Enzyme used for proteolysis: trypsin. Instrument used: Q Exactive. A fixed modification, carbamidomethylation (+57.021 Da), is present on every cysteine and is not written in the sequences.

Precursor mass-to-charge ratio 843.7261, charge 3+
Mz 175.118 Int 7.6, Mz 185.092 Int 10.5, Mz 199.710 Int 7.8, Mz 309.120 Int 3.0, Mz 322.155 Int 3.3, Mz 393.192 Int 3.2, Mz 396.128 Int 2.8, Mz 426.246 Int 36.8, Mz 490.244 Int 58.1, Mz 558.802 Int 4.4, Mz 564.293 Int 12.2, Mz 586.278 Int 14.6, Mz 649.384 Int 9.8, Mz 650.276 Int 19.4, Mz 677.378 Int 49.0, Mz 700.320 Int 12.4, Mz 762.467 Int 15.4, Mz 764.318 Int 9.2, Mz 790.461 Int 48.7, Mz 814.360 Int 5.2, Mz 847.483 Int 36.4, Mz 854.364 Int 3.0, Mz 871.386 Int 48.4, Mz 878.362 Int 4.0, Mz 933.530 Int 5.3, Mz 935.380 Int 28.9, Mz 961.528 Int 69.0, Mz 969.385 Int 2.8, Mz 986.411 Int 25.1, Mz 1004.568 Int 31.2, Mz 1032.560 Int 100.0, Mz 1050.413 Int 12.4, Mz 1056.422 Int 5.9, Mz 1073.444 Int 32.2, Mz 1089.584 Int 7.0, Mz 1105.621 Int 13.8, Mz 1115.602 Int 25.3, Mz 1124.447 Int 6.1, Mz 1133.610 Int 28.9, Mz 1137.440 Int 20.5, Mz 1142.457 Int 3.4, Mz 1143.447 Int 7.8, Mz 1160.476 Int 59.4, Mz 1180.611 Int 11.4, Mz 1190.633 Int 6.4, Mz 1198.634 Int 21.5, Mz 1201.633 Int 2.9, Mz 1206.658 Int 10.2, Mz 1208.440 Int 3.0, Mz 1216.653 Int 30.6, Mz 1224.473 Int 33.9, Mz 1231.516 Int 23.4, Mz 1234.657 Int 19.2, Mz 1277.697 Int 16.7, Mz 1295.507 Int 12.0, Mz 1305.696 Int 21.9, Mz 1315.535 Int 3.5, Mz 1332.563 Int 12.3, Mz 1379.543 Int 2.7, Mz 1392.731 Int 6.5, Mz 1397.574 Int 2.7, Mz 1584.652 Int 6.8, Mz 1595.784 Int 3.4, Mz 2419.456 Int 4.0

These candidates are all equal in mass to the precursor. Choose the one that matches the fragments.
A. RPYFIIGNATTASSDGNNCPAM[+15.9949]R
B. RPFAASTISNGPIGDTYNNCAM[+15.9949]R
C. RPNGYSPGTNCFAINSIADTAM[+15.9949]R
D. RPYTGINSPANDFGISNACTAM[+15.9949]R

Final answer: A, RPYFIIGNATTASSDGNNCPAM[+15.9949]R.

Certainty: 0.99
Interpreted peaks: 175.118 (y1), 322.155 (y2), 393.192 (y3), 426.246 (y4-CH4SO), 490.244 (y4), 564.293 (b4), 586.278 (y5-CH4SO), 649.384 (a5), 650.276 (y5), 677.378 (b5), 700.320 (y6-CH4SO), 762.467 (a6), 764.318 (y6), 790.461 (b6), 814.360 (y7-CH4SO), 847.483 (b7), 871.386 (y8-CH4SO), 878.362 (y7), 933.530 (a8), 935.380 (y8), 961.528 (b8), 986.411 (y9-CH4SO), 1004.568 (a9), 1032.560 (b9), 1050.413 (y9), 1073.444 (y10-CH4SO), 1105.621 (a10), 1115.602 (b10-H2O), 1133.610 (b10), 1137.440 (y10), 1160.476 (y11-CH4SO), 1206.658 (a11), 1216.653 (b11-H2O), 1224.473 (y11), 1231.516 (y12-CH4SO), 1234.657 (b11), 1277.697 (a12), 1295.507 (y12), 1305.696 (b12), 1332.563 (y13-CH4SO), 1379.543 (y13-NH3), 1392.731 (b13)